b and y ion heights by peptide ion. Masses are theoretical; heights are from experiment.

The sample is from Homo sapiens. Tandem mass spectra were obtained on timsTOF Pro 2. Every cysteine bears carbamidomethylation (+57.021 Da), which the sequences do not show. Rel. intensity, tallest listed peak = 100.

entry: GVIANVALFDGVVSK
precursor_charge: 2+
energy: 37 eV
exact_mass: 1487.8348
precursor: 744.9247
mz_array: [333.213, 341.218, 489.303, 604.330, 751.398, 864.483, 935.520, 1148.631, 1219.668, 1332.752]
intensity_array: [69, 72, 56, 8, 100, 43, 41, 36, 8, 9]
ann: ["y(3)", "b(4)", "y(5)", "y(6)", "y(7)", "y(8)", "y(9)", "y(11)", "y(12)", "y(13)"]

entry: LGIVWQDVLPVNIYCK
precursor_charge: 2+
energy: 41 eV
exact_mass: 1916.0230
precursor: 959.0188
mz_array: [284.197, 383.265, 470.207, 569.345, 812.430, 893.455, 911.499, 1006.539, 1024.583, 1105.607, 1220.634, 1334.747, 1348.693, 1534.772]
intensity_array: [72, 65, 100, 54, 21, 37, 28, 69, 8, 42, 65, 57, 25, 67]
ann: ["b(3)", "b(4)", "y(3)", "b(5)", "b(7)", "y(7)", "b(8)", "y(8)", "b(9)", "y(9)", "y(10)", "b(12)", "y(11)", "y(12)"]

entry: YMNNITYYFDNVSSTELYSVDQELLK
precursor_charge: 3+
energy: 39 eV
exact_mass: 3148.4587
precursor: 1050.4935
mz_array: [604.332, 636.281, 737.329, 745.409, 806.409, 844.477, 900.392, 931.509, 1063.455, 1094.573, 1125.544, 1207.657, 1210.524, 1257.600, 1428.185, 1524.779]
intensity_array: [100, 51, 50, 73, 40, 67, 71, 26, 37, 46, 58, 52, 70, 33, 41, 36]
ann: ["y(10)²⁺", "b(5)", "b(6)", "y(6)", "y(14)²⁺", "y(7)", "b(7)", "y(8)", "b(8)", "y(9)", "y(19)²⁺", "y(10)", "b(9)", "y(21)²⁺", "y(24)²⁺", "y(13)"]

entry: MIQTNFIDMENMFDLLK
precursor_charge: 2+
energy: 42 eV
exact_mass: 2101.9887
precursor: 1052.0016
mz_array: [245.132, 373.190, 474.238, 635.376, 735.349, 880.460, 963.460, 1009.502, 1094.501, 1255.570]
intensity_array: [88, 100, 37, 63, 29, 25, 48, 30, 49, 8]
ann: ["b(2)", "b(3)", "b(4)", "y(5)", "b(6)", "y(7)", "b(8)", "y(8)", "b(9)", "y(10)"]

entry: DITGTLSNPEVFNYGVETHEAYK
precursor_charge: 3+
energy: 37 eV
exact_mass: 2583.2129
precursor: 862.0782
mz_array: [229.118, 310.176, 330.166, 381.213, 387.187, 439.206, 488.235, 601.319, 647.315, 655.804, 688.351, 729.338, 748.362, 802.394, 891.920, 948.942, 992.458, 1028.490, 1033.495, 1049.000, 1099.524, 1128.034, 1178.558, 1196.558, 1457.670]
intensity_array: [54, 100, 61, 45, 73, 86, 16, 55, 77, 47, 38, 71, 20, 43, 43, 63, 78, 60, 15, 33, 51, 62, 68, 25, 32]
ann: ["b(2)", "y(2)", "b(3)", "y(3)", "b(4)", "y(7)²⁺", "b(5)", "b(6)", "y(5)", "y(11)²⁺", "b(7)", "y(12)²⁺", "y(6)", "b(8)", "y(15)²⁺", "y(16)²⁺", "y(17)²⁺", "b(10)", "y(9)", "y(18)²⁺", "y(19)²⁺", "y(20)²⁺", "y(21)²⁺", "y(10)", "y(12)"]

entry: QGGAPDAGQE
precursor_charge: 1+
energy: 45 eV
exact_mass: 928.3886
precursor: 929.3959
mz_array: [333.140, 404.178, 411.199, 526.226, 597.263, 616.257, 654.284, 687.294, 744.316, 782.343]
intensity_array: [91, 56, 60, 65, 44, 100, 73, 61, 56, 54]
ann: ["y(3)", "y(4)", "b(5)", "b(6)", "b(7)", "y(6)", "b(8)", "y(7)", "y(8)", "b(9)"]